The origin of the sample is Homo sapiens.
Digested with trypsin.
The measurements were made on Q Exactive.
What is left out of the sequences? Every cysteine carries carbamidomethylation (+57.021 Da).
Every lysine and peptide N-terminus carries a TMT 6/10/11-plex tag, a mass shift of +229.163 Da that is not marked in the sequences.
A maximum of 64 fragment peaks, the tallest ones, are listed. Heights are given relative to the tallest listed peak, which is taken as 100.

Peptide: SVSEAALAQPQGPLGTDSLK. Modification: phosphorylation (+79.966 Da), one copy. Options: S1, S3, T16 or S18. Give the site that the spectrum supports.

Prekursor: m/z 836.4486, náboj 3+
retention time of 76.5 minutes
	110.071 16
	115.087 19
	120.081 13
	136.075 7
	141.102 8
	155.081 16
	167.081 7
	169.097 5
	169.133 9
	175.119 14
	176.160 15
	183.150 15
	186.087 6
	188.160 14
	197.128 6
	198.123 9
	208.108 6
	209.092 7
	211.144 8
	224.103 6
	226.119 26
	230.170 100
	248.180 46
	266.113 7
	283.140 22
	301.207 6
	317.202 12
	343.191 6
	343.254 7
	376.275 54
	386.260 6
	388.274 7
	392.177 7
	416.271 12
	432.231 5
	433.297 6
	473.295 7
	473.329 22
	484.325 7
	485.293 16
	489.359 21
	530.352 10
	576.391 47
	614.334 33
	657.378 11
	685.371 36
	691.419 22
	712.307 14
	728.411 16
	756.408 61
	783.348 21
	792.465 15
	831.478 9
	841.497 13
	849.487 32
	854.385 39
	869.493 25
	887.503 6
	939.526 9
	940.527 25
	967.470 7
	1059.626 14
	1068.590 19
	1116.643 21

The site is S3: SVS[Phospho]EAALAQPQGPLGTDSLK. Judged by b1 at 317.202 and b2 at 416.271, the fit is to S3 and not to S1. The ions y6 at 849.487, b6 at 854.385 and y9 at 1116.643 fit S3 and not T16. The site that agrees with y3 at 576.391, y6 at 849.487 and b6 at 854.385 is S3 and not S18.

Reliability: 90%
Matched peaks: 155.081 = int(GP) | 183.150 = int(PL-CO) | 186.087 = int(QG) | 198.123 = int(QP-CO) | 211.144 = int(PL) | 226.119 = int(QP) | 230.170 = intact tag | 283.140 = int(PQG) | 317.202 = b1 | 376.275 = y1 | 388.274 = a2 | 416.271 = b2 | 485.293 = b3-H3PO4 | 489.359 = y2 | 576.391 = y3 | 614.334 = b4-H3PO4 | 685.371 = b5-H3PO4 | 691.419 = y4 | 712.307 = b4 | 756.408 = b6-H3PO4 | 783.348 = b5 | 792.465 = y5 | 831.478 = y6-H2O | 849.487 = y6 | 854.385 = b6 | 869.493 = b7-H3PO4 | 940.527 = b8-H3PO4 | 967.470 = b7 | 1059.626 = y8 | 1068.590 = b9-H3PO4 | 1116.643 = y9